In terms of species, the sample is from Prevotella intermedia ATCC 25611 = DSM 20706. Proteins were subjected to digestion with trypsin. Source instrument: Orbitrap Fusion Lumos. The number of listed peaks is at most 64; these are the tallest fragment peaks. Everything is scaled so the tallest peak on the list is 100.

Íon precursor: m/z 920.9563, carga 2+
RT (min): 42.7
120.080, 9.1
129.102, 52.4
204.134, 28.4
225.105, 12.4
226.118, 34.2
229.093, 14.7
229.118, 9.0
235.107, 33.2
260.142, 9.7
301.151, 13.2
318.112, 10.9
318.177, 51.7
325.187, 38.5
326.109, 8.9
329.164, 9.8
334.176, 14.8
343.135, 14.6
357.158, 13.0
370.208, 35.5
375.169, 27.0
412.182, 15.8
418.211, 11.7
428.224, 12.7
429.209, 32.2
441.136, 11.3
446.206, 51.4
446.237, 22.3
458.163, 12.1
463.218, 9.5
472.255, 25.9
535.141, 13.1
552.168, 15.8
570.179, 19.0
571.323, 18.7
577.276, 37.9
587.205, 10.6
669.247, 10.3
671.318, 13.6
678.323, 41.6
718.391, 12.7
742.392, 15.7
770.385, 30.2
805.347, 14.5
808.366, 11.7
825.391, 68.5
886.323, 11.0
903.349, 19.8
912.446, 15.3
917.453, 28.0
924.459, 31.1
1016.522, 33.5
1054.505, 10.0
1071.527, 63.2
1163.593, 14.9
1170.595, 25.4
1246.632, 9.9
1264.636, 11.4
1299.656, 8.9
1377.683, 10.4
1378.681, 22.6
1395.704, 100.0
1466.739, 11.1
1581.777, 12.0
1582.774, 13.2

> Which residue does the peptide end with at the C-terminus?
K = lysine.

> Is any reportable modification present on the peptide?
No reportable modification.

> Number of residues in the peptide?
16 residues long.

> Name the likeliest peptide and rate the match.
KMDAPQVFVFTMQNGK (almost certain, 99%)

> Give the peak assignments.
204.134 → y2
318.177 → y3
446.237 → y4
577.276 → y5
678.323 → y6
825.391 → y7
924.459 → y8
1071.527 → y9
1170.595 → y10
1466.739 → y13
1581.777 → y14
260.142 → b2
375.169 → b3
446.206 → b4
671.318 → b6
770.385 → b7
917.453 → b8
1016.522 → b9
1163.593 → b10
1264.636 → b11
129.102 → y1-H2O
301.151 → y3-NH3
428.224 → y4-H2O
429.209 → y4-NH3
808.366 → y7-NH3
1054.505 → y9-NH3
357.158 → b3-H2O
1246.632 → b11-H2O
418.211 → a4
742.392 → a7
912.446 → precursor-NH3(2+)
226.118 → internal PQ
318.112 → internal MDA
325.187 → internal PQV
412.182 → internal DAPQ
472.255 → internal PQVF
571.323 → internal PQVFV
718.391 → internal PQVFVF
120.080 → immonium F
1582.774 → y14 13C

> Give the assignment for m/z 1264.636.
What appears at m/z 1264.636 is b11, namely the first 11 residues (KMDAPQVFVFT), charge 1+.